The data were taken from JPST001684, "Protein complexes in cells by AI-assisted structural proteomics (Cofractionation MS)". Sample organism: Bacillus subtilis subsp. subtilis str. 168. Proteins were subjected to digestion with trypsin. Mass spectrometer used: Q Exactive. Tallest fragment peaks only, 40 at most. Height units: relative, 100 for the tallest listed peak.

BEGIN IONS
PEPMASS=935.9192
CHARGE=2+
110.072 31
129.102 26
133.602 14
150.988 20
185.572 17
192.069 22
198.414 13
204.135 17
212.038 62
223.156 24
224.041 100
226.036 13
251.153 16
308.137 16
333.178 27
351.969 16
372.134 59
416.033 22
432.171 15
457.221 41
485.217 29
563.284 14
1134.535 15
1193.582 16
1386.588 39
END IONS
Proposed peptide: M(ox)SHISTGGGASLEFM(ox)EGK, probability 60% or anything else, probability 40%
Neutral mass: 1869.824 Da
Fragment matches:
372.134 b3
457.221 a4
110.072 H immonium
485.217 b4
333.178 y3
129.102 y1-H2O
204.135 y2
308.137 b3-CH4SO
1134.535 y12-CH4SO
563.284 y5-CH4SO